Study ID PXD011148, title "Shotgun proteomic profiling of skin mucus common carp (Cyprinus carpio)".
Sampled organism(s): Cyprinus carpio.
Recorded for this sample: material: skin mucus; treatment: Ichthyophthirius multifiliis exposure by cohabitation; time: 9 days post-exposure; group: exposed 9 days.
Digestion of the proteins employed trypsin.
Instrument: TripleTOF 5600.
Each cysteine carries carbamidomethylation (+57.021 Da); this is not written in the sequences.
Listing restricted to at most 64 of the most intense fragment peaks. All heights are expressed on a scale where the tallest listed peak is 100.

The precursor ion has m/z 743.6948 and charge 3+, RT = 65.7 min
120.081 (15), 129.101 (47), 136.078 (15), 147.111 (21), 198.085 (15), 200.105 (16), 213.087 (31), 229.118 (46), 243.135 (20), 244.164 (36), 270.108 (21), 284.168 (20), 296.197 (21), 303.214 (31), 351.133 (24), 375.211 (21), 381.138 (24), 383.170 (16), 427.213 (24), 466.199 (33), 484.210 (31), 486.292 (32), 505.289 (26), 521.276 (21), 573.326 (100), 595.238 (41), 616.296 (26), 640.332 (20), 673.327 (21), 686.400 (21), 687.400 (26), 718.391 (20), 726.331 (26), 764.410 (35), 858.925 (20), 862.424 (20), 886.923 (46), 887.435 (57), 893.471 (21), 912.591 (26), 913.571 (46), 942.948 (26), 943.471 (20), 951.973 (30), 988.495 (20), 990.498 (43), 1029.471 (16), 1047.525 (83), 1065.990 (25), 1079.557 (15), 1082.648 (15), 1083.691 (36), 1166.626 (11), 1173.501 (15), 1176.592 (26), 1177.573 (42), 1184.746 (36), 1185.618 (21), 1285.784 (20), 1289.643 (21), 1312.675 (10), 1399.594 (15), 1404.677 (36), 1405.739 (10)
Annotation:
- imm F, 120.08
- y1-H2O, 129.10
- y1, 147.11
- y2, 244.16
- GPD internal, 270.11
- y3, 375.21
- b7, 726.33
- y7, 764.41
- y17++, 886.92
- y8, 893.47
- y18-NH3++, 942.95
- y9, 990.50
- y10, 1047.53
- y11, 1176.59
- y12, 1289.64
- y13, 1404.68
Top hit: VDIEGPDVDIEGPEGGFKMPK
ID confidence: 0.99
Modifications: none | Calculated mass: 2228.0671 Da | Share of listed intensity explained: 30% | Bond coverage: 12 of 20 | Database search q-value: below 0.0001 | Neutral mass: 2228.063 Da | Residues whose order the peaks leave open: V1-E4, G5-D7, G15-K18